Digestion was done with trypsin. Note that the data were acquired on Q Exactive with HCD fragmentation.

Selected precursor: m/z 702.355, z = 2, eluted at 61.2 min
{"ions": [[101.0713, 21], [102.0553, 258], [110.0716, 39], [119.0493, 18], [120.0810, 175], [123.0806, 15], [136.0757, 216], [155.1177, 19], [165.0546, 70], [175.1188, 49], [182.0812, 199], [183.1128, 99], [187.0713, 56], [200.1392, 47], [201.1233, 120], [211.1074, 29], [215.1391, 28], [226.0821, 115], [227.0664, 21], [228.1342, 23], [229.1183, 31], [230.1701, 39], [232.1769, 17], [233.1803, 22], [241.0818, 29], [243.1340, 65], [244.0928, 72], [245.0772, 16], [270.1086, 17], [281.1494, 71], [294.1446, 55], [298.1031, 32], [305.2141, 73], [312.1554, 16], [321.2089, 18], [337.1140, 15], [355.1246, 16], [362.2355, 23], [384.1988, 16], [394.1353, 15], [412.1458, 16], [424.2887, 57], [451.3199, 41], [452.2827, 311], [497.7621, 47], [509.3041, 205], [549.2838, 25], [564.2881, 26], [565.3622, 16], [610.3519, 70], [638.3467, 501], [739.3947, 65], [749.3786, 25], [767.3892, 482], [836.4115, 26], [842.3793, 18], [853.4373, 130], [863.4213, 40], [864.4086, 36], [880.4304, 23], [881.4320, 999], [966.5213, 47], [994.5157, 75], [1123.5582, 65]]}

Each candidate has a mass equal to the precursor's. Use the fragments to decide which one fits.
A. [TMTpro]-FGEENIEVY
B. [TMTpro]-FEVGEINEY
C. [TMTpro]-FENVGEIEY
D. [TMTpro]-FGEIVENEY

A = [TMTpro]-FGEENIEVY.

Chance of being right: 0.99
Annotation:
182.08	y1
281.15	y2
452.28	b1
509.30	b2
638.35	b3
767.39	b4
881.43	b5
994.52	b6
1123.56	b7
749.38	b4-H2O
863.42	b5-H2O
864.41	b5-NH3
424.29	a1
610.35	a3
739.39	a4
853.44	a5
966.52	a6
187.07	int GE
200.14	int NI-CO
201.12	int EV-CO
211.11	int EV-H2O
215.14	int IE-CO
226.08	int EN-H2O
228.13	int NI
229.12	int EV
243.13	int IE
244.09	int EN
102.06	immonium E
120.08	immonium F
136.08	immonium Y
305.21	whole tag